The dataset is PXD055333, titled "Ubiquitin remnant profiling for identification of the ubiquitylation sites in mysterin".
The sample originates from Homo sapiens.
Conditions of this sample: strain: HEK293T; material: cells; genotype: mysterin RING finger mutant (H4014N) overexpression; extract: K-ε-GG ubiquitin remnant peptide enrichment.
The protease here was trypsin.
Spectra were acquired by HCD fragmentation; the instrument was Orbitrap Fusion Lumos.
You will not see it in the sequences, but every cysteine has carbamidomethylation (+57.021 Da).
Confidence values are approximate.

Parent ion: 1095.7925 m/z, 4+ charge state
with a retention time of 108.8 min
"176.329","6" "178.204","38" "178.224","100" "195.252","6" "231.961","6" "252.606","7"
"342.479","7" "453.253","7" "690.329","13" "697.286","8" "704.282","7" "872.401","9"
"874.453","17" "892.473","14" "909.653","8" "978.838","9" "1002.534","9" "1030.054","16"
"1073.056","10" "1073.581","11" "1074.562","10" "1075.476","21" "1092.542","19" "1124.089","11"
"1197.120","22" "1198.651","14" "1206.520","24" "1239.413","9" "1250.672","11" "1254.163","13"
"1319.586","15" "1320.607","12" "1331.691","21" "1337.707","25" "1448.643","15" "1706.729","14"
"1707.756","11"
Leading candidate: KTTDEELEEMLESGNPAIFTSGIIDSQISK[+114.0429]QALSEIEGR
Confidence: 90%
Other possibilities: none
Mods: a diglycine remnant of ubiquitin on K30
Elemental formula: C185H303N49O71S
Monoisotopic mass: 4379.1326 Da
Precursor error: +1.9 ppm
Intensity explained: 36%
Bonds covered: 11 of 38
Source protein: Syntaxin-3 (STX3, Q13277)
Residues: 159-197
Precursor neutral mass: 4379.141 Da
Order taken from the database: K1-E9, S13-N15, P16-I18, F19-T20, S21-I28, S29-K30, A32-L33, S34-R39
Fragment ions:
m/z 1337.707: y24++
m/z 1206.520: b10
m/z 1197.120: y21++
m/z 1331.691: y11
m/z 1075.476: b9
m/z 874.453: y8
m/z 1448.643: b12
m/z 1319.586: b11
m/z 1706.729: b15
m/z 690.329: y6
m/z 1073.056: y19++
m/z 1002.534: y9